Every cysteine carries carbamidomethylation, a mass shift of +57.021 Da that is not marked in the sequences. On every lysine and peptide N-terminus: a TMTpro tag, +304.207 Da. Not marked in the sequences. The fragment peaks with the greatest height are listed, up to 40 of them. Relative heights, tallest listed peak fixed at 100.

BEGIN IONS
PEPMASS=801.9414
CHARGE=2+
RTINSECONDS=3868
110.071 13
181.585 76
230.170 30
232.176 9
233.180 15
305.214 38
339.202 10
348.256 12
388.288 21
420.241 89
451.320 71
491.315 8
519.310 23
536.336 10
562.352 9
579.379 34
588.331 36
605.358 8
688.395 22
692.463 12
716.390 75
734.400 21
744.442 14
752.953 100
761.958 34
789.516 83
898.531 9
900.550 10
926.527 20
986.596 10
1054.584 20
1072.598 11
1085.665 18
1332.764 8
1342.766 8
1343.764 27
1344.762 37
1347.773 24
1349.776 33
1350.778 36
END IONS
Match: DVS[Phospho]QPLQK, probability 0.99
Modifications: phosphorylation on S3; Molecular formula: C55[13C]14H118N13[15N]4O23P; Mass error: +0.5 ppm; Protein: Uncharacterized protein (PF3D7_0714200, Q8IBV5); Protein's organism: Plasmodium falciparum
Fragment ions:
* 451.320 = y1
* 579.379 = y2
* 692.463 = y3
* 789.516 = y4
* 420.241 = b1
* 519.310 = b2
* 562.352 = y2-NH3
* 900.550 = y5-NH3
* 986.596 = y6-H3PO4
* 1085.665 = y7-H3PO4
* 588.331 = b3-H3PO4
* 716.390 = b4-H3PO4
* 926.527 = b6-H3PO4
* 1054.584 = b7-H3PO4
* 491.315 = a2
* 752.953 = parent-H3PO4++
* 339.202 = internal-QPL
* 305.214 = whole tag

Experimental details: The sample analysed here came from Plasmodium falciparum 3D7. The study examines how stimulation loop phosphorylation (T695) and cGMP binding regulate the Plasmodium falciparum cGMP-dependent protein kinase PKG during egress. Schizonts from a PKG-GFP control line and rapamycin-treated T695A and T695E mutant lines were synchronised with compound 2, released for 15 minutes, and profiled by TMTpro 18-plex phosphoproteomics. All conditions are mixed in each run. Proteolysis was carried out with trypsin. Run on Orbitrap Eclipse, fragmented with HCD.